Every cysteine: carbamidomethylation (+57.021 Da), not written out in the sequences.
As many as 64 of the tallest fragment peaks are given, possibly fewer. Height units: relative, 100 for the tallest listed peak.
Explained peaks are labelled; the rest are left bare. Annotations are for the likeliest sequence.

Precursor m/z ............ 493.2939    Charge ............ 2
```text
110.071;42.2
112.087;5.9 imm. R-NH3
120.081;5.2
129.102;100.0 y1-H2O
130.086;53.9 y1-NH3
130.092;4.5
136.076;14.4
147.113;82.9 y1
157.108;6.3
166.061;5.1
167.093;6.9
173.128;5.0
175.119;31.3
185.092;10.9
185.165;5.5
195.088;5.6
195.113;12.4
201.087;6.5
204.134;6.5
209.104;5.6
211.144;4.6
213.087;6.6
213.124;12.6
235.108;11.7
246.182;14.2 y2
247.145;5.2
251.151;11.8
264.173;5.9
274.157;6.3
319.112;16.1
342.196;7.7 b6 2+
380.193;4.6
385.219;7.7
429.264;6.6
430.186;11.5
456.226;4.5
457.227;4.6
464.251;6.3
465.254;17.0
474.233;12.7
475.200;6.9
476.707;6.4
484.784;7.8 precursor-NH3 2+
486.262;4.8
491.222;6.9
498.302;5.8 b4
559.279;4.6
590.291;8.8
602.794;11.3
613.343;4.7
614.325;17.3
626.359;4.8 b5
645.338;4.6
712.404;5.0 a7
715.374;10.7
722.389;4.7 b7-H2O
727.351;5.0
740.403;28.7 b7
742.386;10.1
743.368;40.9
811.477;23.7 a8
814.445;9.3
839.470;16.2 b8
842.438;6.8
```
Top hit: RLVEQGGVK, 98%
Formula: C42H76N14O13
Calculated mass: 984.5716 Da
Explained intensity: 42%
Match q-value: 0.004
Protein's organism: Dehalobacter restrictus
Order not shown by the fragments: R1-E4

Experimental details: Sample organism: Dehalobacter restrictus. Digestion enzyme: trypsin. Setup: Orbitrap Exploris 480, HCD.